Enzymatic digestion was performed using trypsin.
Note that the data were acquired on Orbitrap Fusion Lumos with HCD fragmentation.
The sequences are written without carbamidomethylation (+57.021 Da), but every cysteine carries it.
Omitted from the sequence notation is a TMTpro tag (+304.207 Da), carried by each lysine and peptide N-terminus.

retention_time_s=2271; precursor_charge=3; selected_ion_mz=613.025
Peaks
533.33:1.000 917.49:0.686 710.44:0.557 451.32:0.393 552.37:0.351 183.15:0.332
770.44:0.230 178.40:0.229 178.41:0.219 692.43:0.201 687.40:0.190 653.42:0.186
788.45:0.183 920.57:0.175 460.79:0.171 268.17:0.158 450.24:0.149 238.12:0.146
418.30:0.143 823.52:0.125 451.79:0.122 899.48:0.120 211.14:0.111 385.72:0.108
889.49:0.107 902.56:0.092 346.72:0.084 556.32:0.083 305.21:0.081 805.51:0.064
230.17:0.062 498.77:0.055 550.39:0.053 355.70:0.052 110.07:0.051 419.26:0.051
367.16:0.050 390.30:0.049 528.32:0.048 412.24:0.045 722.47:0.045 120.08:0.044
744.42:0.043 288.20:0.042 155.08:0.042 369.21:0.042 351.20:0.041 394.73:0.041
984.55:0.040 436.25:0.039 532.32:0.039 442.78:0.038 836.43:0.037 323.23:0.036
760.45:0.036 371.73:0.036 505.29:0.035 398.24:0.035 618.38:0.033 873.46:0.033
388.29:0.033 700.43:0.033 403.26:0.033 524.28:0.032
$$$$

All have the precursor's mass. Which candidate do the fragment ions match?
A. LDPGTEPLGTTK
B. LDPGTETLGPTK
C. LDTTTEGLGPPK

A fits best.

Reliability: 0.99
Identified fragments: 155.08 int(PG), 183.15 int(PL-CO), 211.14 int(PL), 268.17 int(PLG), 305.21 tag ion, 346.72 y4-H2O 2+, 369.21 int(PLGT), 390.30 a1, 403.26 y5-H2O 2+, 418.30 b1, 451.32 y1, 451.79 y6-H2O 2+, 460.79 y6 2+, 533.33 b2, 552.37 y2, 653.42 y3, 687.40 b4, 692.43 y4-H2O, 710.44 y4, 760.45 a5, 770.44 b5-H2O, 788.45 b5, 805.51 y5-H2O, 823.52 y5, 889.49 a6, 899.48 b6-H2O, 902.56 y6-H2O, 917.49 b6, 920.57 y6